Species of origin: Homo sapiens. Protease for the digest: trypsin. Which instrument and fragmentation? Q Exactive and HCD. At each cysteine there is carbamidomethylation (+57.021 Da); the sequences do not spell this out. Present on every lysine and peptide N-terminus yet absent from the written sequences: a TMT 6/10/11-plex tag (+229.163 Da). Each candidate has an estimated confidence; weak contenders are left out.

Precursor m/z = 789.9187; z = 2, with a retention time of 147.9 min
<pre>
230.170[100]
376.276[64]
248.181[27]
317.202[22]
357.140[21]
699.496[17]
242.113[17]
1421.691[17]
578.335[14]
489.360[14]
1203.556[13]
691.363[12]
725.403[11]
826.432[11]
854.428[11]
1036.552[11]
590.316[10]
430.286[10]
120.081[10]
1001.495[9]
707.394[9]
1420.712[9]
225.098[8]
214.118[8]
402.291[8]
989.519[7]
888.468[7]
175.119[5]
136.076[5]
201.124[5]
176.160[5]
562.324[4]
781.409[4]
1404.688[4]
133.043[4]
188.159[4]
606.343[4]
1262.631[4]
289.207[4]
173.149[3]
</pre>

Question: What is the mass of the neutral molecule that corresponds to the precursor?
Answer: Taking the proton mass 1.00728 off the m/z and then multiplying by 2 gives 1577.823 Da.

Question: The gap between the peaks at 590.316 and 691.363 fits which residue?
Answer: The step is 101.047; threonine (T) has residue mass 101.048 and matches it.

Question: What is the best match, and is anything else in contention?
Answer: SLCTYFSDK, 0.99

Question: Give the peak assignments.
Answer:
120.081 imm F
133.043 imm C(cam)
136.076 imm Y
230.170 intact tag
289.207 a1
317.202 b1
376.276 y1
402.291 a2
430.286 b2
562.324 a3
578.335 y3
590.316 b3
691.363 b4
707.394 y4-H2O
725.403 y4
781.409 precursor-NH3 2+
826.432 a5
854.428 b5
888.468 y5
989.519 y6
1001.495 b6
1203.556 b8
1262.631 y8

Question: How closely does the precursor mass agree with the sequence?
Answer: That is an error of +4.0 ppm, since the calculated m/z is 789.9155.